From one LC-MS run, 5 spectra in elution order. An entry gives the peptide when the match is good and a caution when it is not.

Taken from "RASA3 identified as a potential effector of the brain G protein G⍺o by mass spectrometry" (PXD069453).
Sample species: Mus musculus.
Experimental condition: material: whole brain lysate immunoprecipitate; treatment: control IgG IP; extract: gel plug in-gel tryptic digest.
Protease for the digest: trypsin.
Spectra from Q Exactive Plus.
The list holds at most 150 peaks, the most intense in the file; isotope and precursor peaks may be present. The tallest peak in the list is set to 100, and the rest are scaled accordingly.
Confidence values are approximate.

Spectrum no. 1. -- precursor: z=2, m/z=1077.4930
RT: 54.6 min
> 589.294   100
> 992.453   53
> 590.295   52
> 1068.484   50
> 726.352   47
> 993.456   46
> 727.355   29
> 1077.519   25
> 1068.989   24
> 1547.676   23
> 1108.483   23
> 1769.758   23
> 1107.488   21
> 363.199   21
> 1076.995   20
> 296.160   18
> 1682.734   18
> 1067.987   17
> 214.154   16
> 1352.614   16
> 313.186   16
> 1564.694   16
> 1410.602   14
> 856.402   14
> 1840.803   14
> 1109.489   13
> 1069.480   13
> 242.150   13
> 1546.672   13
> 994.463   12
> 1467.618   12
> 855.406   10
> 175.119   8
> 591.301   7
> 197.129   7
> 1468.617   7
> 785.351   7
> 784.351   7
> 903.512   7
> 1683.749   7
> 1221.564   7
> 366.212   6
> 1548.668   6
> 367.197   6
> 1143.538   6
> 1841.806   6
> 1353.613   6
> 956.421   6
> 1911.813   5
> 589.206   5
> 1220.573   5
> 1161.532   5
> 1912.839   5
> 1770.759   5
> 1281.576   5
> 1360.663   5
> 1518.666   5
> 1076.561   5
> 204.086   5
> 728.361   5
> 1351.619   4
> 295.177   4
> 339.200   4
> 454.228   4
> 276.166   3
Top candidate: QLAASSQ(deam)DMIDHEHPESTR via the M+1 peak - 75% or QLAASSQDMIDHEHPESTR via the M+2 peak - 10%
Either deamidation, or the instrument picked a heavier isotope.
Protein match: Spectrin beta chain (Sptbn2, Q68FG2)
Residues: 1646-1664
Organism: Mus musculus
Peak annotations under the best match:
  175.119 y1
  276.166 y2
  363.199 y3
  589.294 y5
  726.352 y6
  855.406 y7
  992.453 y8
  1107.488 y9
  1220.573 y10
  1351.619 y11
  1682.734 y14
  1769.758 y15
  1840.803 y16
  1911.813 y17
  956.421 y17(2+)
  242.150 b2
  313.186 b3
  1161.532 b11
  1564.694 b14
  295.177 b3-H2O
  296.160 b3-NH3
  366.212 b4-H2O
  367.197 b4-NH3
  454.228 b5-NH3
  784.351 b8-H2O
  785.351 b8-NH3
  1410.602 b13-NH3
  1546.672 b14-H2O
  1547.676 b14-NH3
  214.154 a2
  1067.987 p-H2O(2+)
  1068.484 p-NH3(2+)
  1076.995 p(2+)
  590.295 y5 iso1
  591.301 y5 iso2
  727.355 y6 iso1
  728.361 y6 iso2
  856.402 y7 iso1
  993.456 y8 iso1
  994.463 y8 iso2
  1068.989 p-NH3(2+) iso1
  1108.483 y9 iso1
  1109.489 y9 iso2
  1352.614 y11 iso1
  1353.613 y11 iso2
  1548.668 b14-NH3 iso1
  1683.749 y14 iso1
  1770.759 y15 iso1
  1841.806 y16 iso1

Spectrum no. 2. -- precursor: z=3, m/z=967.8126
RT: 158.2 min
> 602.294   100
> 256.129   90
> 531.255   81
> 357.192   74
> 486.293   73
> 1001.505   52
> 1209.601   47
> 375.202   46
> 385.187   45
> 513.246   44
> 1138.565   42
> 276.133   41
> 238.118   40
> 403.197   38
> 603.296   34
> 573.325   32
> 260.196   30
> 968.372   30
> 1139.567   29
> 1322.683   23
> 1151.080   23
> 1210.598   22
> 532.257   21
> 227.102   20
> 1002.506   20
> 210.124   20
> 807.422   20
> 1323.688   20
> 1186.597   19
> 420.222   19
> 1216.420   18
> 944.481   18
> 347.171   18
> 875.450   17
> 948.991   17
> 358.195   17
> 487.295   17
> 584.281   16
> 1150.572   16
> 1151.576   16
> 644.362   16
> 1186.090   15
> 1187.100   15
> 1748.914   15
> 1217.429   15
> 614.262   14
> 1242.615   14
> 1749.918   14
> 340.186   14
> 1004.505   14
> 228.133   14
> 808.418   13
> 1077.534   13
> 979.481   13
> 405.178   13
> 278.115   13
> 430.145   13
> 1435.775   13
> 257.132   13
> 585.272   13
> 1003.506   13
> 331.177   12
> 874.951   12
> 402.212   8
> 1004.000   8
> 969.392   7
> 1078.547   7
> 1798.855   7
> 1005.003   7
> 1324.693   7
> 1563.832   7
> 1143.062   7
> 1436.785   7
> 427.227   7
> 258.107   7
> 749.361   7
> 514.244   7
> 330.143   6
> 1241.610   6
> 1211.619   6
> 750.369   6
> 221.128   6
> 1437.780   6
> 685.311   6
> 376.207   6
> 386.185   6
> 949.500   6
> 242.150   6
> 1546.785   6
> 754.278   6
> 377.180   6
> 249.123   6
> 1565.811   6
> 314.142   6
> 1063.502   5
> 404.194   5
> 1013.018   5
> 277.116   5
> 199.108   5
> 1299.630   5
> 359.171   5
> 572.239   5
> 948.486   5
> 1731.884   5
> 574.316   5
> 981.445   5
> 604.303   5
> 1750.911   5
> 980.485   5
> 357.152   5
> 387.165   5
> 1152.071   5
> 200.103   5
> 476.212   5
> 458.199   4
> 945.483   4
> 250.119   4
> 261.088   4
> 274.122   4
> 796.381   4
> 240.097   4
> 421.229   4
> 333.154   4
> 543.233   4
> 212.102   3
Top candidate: (+26)-AGTFQAFEQFGQQLLAHGHYASPEIK - 90%
Calculated mass: 2900.4246 Da
Intensity explained: 76%
Bond coverage: 19 of 25
Protein match: Spectrin alpha chain, non-erythrocytic 1 (Sptan1, P16546)
Residues: 1392-1417
Organism: Mus musculus
Peak annotations:
  260.196 y2
  486.293 y4
  573.325 y5
  644.362 y6
  807.422 y7
  944.481 y8
  1001.505 y9
  1138.565 y10
  1209.601 y11
  1322.683 y12
  1435.775 y13
  1563.832 y14
  1748.914 y16
  874.951 y16(2+)
  948.486 y17(2+)
  1150.572 y20(2+)
  1186.090 y21(2+)
  256.129 b3
  403.197 b4
  531.255 b5
  602.294 b6
  749.361 b7
  979.481 b18(2+)
  1546.785 y14-NH3
  1731.884 y16-NH3
  1241.610 y22-NH3(2+)
  238.118 b3-H2O
  385.187 b4-H2O
  513.246 b5-H2O
  584.281 b6-H2O
  585.272 b6-NH3
  228.133 a3
  375.202 a4
  199.108 internal-PE-CO
  200.103 internal-QA
  221.128 internal-TF-CO
  227.102 internal-PE
  240.097 internal-EQ-H2O
  242.150 internal-QL
  249.123 internal-TF
  258.107 internal-EQ
  276.133 internal-FQ
  277.116 internal-FE
  333.154 internal-QFG
  340.186 internal-PEI
  347.171 internal-FQA
  359.171 internal-TFQ-H2O
  377.180 internal-TFQ
  387.165 internal-FEQ-H2O
  405.178 internal-FEQ
  427.227 internal-GQQL
  476.212 internal-QAFE
  257.132 b3 iso1
  376.207 a4 iso1
  487.295 y4 iso1
  514.244 b5-H2O iso1
  532.257 b5 iso1
  603.296 b6 iso1
  604.303 b6 iso2
  750.369 b7 iso1
  875.450 y16(2+) iso1
  945.483 y8 iso1
  1002.506 y9 iso1
  1003.506 y9 iso2
  1004.505 y9 iso3
  1139.567 y10 iso1
  1151.080 y20(2+) iso1
  1151.576 y20(2+) iso2
  1152.071 y20(2+) iso3
  1186.597 y21(2+) iso1
  1187.100 y21(2+) iso2
  1210.598 y11 iso1
  1323.688 y12 iso1
  1324.693 y12 iso2
  1436.785 y13 iso1
  1437.780 y13 iso2
  1749.918 y16 iso1
  1750.911 y16 iso2

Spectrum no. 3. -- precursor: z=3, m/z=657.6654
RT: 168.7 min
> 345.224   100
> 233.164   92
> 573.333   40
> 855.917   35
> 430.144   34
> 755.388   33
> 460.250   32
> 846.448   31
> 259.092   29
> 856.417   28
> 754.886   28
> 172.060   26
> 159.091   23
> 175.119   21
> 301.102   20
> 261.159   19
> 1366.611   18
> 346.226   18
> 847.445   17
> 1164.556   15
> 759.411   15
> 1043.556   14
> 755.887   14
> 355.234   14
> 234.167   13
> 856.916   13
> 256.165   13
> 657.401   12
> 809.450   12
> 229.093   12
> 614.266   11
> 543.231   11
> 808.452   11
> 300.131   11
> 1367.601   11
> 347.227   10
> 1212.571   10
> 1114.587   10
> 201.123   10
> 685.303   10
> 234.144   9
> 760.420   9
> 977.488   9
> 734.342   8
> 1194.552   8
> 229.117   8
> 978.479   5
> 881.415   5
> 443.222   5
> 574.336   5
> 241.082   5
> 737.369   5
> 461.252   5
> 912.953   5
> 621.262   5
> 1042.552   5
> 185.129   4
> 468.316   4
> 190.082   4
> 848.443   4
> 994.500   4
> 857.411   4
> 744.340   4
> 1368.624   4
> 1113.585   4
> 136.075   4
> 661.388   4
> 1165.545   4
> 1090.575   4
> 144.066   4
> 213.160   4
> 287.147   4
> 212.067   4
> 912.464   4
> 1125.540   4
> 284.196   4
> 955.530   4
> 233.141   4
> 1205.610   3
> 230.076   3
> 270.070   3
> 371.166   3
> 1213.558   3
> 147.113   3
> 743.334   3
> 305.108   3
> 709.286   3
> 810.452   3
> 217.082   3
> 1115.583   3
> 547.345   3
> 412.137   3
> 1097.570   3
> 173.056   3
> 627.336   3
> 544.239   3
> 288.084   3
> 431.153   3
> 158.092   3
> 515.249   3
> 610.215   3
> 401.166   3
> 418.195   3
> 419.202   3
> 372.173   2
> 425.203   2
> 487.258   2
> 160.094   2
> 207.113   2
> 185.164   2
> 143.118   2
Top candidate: FLSDFRDLMSWIN(deam)GIR - 99%
Formula: C90H135N23O25S
Calculated mass: 1969.9720 Da
Intensity explained: 58%
Bond coverage: 12 of 15
Protein match: Spectrin alpha chain, non-erythrocytic 1 (Sptan1, P16546)
Residues: 1344-1359
Organism: Mus musculus
Peak annotations:
  175.119 y1
  345.224 y3
  460.250 y4
  573.333 y5
  759.411 y6
  846.448 y7
  977.488 y8
  1090.575 y9
  1205.610 y10
  754.886 y12(2+)
  855.917 y14(2+)
  912.464 y15(2+)
  261.159 b2
  881.415 b7
  994.500 b8
  1125.540 b9
  1212.571 b10
  158.092 y1-NH3
  443.222 y4-NH3
  1194.552 b10-H2O
  233.164 a2
  173.056 internal-N(deam)G
  201.123 internal-LS
  229.117 internal-DL
  419.202 internal-DFR
  159.091 imm(W)
  160.094 imm(W) iso1
  234.167 a2 iso1
  346.226 y3 iso1
  461.252 y4 iso1
  574.336 y5 iso1
  755.388 y12(2+) iso1
  755.887 y12(2+) iso2
  760.420 y6 iso1
  847.445 y7 iso1
  848.443 y7 iso2
  856.417 y14(2+) iso1
  856.916 y14(2+) iso2
  857.411 y14(2+) iso3

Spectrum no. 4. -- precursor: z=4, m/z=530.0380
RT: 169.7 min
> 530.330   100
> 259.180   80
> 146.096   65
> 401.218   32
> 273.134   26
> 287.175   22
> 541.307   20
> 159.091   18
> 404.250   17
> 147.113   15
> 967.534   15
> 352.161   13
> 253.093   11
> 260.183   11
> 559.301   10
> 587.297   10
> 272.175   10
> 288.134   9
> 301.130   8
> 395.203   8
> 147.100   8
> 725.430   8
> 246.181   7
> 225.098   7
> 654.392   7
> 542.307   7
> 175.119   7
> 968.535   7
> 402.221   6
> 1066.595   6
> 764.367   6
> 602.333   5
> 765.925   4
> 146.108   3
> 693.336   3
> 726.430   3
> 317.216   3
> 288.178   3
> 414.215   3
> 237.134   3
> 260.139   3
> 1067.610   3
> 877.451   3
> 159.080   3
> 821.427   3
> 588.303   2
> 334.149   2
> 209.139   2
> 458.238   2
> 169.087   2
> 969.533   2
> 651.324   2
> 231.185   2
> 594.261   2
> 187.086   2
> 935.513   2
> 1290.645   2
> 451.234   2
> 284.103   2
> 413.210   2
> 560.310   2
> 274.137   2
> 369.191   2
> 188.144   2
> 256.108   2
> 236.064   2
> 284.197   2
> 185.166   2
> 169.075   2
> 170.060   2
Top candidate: (+26)-LFNWIVDHVNQALHSAVK - 90%
Calculated mass: 2116.1218 Da
Intensity explained: 60%
Bond coverage: 13 of 17
Protein match: Unconventional myosin-Va (Myo5a, Q99104)
Residues: 411-428
Organism: Mus musculus
Peak annotations:
  147.113 y1
  246.181 y2
  317.216 y3
  404.250 y4
  541.307 y5
  654.392 y6
  725.430 y7
  967.534 y9
  1066.595 y10
  602.333 y11(2+)
  765.925 y14(2+)
  287.175 b2
  401.218 b3
  587.297 b4
  259.180 a2
  559.301 a4
  209.139 internal-HV-CO
  225.098 internal-HS
  237.134 internal-HV
  253.093 internal-DH
  273.134 internal-NW-CO
  301.130 internal-NW
  352.161 internal-VDH
  395.203 internal-HSAV
  414.215 internal-NWI
  159.091 imm(W)
  260.183 a2 iso1
  274.137 internal-NW-CO iso1
  288.178 b2 iso1
  402.221 b3 iso1
  542.307 y5 iso1
  588.303 b4 iso1
  726.430 y7 iso1
  968.535 y9 iso1
  969.533 y9 iso2

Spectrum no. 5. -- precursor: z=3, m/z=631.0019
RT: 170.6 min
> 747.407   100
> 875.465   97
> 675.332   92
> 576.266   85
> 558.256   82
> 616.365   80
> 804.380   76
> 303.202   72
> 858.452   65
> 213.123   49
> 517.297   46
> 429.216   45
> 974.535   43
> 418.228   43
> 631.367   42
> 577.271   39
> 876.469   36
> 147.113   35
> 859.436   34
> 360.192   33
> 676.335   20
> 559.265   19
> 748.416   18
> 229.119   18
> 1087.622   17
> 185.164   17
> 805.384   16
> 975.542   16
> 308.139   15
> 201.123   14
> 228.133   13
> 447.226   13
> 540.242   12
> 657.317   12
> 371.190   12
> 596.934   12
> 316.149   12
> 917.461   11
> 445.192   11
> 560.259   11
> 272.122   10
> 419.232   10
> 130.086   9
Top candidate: (ac)-LGFSEVELVQMVVDGVK - 90%
Formula: C85H139N19O27S
Calculated mass: 1889.9809 Da
Intensity explained: 85%
Bond coverage: 14 of 16
Protein match: Creatine kinase B-type (Ckb, Q04447)
Residues: 342-358
Organism: Mus musculus
Peak annotations:
  147.113 y1
  303.202 y3
  418.228 y4
  517.297 y5
  616.365 y6
  747.407 y7
  875.465 y8
  974.535 y9
  1087.622 y10
  213.123 b2
  360.192 b3
  447.226 b4
  576.266 b5
  675.332 b6
  804.380 b7
  917.461 b8
  130.086 y1-NH3
  429.216 b4-H2O
  558.256 b5-H2O
  419.232 a4
  201.123 internal-EV-CO
  228.133 internal-VQ
  229.119 internal-EV
  272.122 internal-VDG
  316.149 internal-SEV
  371.190 internal-VVDG
  445.192 internal-SEVE
  559.265 b5-H2O iso1
  577.271 b5 iso1
  676.335 b6 iso1
  748.416 y7 iso1
  805.384 b7 iso1
  876.469 y8 iso1
  975.542 y9 iso1